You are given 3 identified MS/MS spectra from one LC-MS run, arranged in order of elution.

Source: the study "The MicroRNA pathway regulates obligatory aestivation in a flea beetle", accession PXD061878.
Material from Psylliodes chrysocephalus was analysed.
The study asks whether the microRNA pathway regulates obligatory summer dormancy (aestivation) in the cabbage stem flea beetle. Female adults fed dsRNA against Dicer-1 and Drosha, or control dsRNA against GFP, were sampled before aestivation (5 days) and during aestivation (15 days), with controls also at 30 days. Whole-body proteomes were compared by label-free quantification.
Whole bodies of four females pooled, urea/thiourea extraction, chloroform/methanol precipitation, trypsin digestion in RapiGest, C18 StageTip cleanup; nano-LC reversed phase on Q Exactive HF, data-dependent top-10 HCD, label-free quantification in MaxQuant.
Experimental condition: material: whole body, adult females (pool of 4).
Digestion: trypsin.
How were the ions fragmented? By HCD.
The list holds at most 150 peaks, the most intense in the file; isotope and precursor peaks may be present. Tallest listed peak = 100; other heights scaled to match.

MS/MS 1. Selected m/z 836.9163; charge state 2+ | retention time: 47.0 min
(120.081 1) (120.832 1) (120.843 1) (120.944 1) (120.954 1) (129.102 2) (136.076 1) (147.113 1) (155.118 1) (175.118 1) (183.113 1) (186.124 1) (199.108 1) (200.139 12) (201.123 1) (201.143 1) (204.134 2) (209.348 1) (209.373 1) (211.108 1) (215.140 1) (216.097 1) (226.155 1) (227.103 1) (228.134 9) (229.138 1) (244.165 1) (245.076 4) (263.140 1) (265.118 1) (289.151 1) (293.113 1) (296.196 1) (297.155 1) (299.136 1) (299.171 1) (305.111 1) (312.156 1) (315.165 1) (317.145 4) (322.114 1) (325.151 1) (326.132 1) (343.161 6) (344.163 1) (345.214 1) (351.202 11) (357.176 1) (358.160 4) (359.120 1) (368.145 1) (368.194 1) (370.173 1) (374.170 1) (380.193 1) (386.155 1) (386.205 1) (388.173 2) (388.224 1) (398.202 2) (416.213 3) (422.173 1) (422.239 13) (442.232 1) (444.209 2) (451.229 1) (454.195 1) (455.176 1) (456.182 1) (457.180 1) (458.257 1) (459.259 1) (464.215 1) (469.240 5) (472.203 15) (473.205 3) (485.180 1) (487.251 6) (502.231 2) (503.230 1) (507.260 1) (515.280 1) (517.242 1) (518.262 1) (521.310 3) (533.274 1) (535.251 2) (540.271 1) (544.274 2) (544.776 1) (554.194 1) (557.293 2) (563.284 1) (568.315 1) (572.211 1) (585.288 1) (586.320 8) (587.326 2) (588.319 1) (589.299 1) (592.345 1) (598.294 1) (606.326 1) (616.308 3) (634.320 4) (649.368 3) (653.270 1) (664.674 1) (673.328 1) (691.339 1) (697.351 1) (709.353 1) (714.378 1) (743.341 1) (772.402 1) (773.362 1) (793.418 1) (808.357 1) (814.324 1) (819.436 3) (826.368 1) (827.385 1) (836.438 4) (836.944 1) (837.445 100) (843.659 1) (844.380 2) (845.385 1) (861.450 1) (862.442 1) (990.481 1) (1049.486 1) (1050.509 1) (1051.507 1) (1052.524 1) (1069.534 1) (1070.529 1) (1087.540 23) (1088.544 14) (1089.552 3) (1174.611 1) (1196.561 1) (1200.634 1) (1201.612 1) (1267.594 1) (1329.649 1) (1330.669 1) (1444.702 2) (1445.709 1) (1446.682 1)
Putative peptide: NIDEIPEFQPGSTPK at M+1 (very high, 99%)
Backbone bonds with an ion: 11 of 14
Marked peaks: 120.081 imm(F), 129.102 y1-18, 147.113 y1, 199.108 int. TP, 200.139 a2, 201.143 a2 iso1, 211.108 b2-17, 226.155 y2-18, 227.103 int. PE, 228.134 b2, 229.138 b2 iso1, 244.165 y2, 245.076 int. DE, 315.165 a3, 325.151 b3-18, 326.132 b3-17, 343.161 b3, 344.163 b3 iso1, 345.214 y3, 358.160 int. IDE, 370.173 int. QPGS, 374.170 int. PEF, 444.209 a4, 454.195 b4-18, 455.176 b4-17, 456.182 b4-17 iso1, 472.203 b4, 473.205 b4 iso1, 502.231 int. PEFQ, 503.230 int. PEFQ iso1, 544.274 y10(2+), 544.776 y10(2+) iso1, 557.293 a5, 585.288 b5, 586.320 y6, 587.326 y6 iso1, 697.351 y7-17, 714.378 y7, 861.450 y8, 990.481 y9, 1069.534 y10-18, 1070.529 y10-18 iso1, 1087.540 y10, 1088.544 y10 iso1, 1089.552 y10 iso2, 1200.634 y11, 1444.702 y13, 1445.709 y13 iso1

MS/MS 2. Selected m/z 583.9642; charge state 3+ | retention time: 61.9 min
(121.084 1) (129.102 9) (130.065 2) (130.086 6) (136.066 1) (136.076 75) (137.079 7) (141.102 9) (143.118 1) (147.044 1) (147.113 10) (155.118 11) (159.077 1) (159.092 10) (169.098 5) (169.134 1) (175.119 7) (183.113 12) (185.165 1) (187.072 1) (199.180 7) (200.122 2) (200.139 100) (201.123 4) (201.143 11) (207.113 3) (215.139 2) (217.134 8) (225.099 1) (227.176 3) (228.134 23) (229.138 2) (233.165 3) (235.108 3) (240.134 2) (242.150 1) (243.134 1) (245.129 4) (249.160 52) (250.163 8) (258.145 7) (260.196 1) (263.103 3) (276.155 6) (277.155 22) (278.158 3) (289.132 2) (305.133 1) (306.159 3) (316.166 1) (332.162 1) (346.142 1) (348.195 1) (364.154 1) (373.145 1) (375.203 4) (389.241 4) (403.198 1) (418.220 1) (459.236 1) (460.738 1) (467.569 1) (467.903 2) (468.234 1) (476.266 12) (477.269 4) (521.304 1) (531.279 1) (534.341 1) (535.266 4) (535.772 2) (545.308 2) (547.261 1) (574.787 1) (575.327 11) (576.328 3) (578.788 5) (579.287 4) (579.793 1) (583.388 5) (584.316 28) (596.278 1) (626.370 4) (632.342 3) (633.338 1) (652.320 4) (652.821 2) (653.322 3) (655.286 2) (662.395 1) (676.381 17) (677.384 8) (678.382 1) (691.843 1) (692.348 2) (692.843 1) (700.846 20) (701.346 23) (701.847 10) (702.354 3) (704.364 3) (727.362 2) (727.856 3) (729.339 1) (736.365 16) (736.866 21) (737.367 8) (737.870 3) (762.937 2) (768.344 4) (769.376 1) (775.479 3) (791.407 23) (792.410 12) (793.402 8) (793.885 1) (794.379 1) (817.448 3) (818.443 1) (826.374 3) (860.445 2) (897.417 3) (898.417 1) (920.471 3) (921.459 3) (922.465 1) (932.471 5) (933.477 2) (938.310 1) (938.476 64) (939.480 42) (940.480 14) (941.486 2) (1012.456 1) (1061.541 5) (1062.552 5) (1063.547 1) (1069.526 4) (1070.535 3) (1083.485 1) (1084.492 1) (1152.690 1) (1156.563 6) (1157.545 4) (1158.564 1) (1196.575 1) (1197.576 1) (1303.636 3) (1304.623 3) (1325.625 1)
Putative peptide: YLAPFSHDLEWLEK at M+2 (very high, 99%)
Backbone bonds with an ion: 12 of 13
Marked peaks: 129.102 y1-18, 130.086 y1-17, 136.076 imm(Y), 137.079 imm(Y) iso1, 147.113 y1, 159.092 imm(W), 249.160 a2, 250.163 a2 iso1, 258.145 y2-18, 276.155 y2, 277.155 b2, 278.158 b2 iso1, 316.166 int. APF, 332.162 int. PFS, 348.195 b3, 389.241 y3, 403.198 int. APFS, 467.569 y11(3+), 467.903 y11(3+) iso1, 468.234 y11(3+) iso2, 535.266 y8(2+), 535.772 y8(2+) iso1, 575.327 y4, 576.328 y4 iso1, 578.788 y9(2+), 579.287 y9(2+) iso1, 579.793 y9(2+) iso2, 652.320 y10(2+), 652.821 y10(2+) iso1, 653.322 y10(2+) iso2, 691.843 y11-18(2+), 692.348 y11-18(2+) iso1, 692.843 y11-18(2+) iso2, 700.846 y11(2+), 701.346 y11(2+) iso1, 701.847 y11(2+) iso2, 702.354 y11(2+) iso3, 704.364 y5, 727.362 y12-18(2+), 727.856 b12-18(2+), 736.365 y12(2+), 736.866 b12(2+), 737.367 b12(2+) iso1, 737.870 b12(2+) iso2, 817.448 y6, 932.471 y7, 933.477 y7 iso1, 1069.526 y8, 1070.535 y8 iso1, 1156.563 y9, 1303.636 y10

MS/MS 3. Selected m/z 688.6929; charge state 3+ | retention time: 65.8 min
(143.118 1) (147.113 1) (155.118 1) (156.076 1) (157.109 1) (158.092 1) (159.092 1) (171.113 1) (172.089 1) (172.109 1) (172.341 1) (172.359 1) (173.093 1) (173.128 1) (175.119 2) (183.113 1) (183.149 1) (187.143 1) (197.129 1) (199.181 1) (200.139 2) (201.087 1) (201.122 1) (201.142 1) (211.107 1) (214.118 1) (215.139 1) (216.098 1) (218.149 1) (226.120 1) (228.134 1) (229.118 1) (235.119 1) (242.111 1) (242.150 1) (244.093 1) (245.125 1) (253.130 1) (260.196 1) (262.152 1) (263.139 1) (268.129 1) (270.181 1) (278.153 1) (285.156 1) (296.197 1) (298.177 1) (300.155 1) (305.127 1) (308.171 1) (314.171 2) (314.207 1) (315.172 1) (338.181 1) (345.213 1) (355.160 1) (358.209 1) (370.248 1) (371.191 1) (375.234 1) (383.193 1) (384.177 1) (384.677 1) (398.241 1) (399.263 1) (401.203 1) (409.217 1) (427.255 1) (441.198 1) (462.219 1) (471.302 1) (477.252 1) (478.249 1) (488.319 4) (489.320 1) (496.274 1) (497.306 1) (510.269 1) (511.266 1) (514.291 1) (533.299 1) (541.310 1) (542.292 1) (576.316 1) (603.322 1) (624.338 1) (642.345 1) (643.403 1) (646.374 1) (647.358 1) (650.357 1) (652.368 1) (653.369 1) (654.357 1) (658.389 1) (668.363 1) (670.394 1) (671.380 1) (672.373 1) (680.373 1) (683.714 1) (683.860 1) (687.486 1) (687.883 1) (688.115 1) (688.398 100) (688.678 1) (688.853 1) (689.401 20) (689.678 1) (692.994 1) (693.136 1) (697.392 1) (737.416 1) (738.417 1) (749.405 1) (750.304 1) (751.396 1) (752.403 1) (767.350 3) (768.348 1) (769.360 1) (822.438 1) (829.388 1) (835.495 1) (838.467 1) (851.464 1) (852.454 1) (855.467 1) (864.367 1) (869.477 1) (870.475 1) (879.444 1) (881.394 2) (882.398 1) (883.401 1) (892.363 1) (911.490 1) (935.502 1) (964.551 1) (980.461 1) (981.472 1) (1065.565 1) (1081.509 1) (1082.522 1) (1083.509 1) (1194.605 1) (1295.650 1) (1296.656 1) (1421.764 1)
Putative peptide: NLGLVEAATLTVNPC[Carbamidomethyl]TAYR at M+1 (very high, 99%)
Backbone bonds with an ion: 15 of 18
Marked peaks: 157.109 y1-18, 158.092 y1-17, 175.119 y1, 200.139 a2, 201.142 a2 iso1, 211.107 b2-17, 228.134 b2, 268.129 b3-17, 270.181 int. GLV, 285.156 b3, 296.197 int. LTV-18, 300.155 int. VEA, 314.207 int. LTV, 338.181 y2, 370.248 a4, 371.191 int. VEAA, 384.177 y6(2+), 384.677 y6(2+) iso1, 398.241 b4, 409.217 y3, 441.198 y7(2+), 497.306 b5, 510.269 y4, 697.392 b7, 751.396 b8-17, 752.403 b8-17 iso1, 767.350 y6, 768.348 y6 iso1, 851.464 b9-18, 852.454 b9-17, 864.367 y7-17, 869.477 b9, 870.475 b9 iso1, 881.394 y7, 882.398 y7 iso1, 883.401 y7 iso2, 964.551 b10-18, 980.461 y8, 981.472 y8 iso1, 1081.509 y9, 1194.605 y10, 1295.650 y11, 1296.656 y11 iso1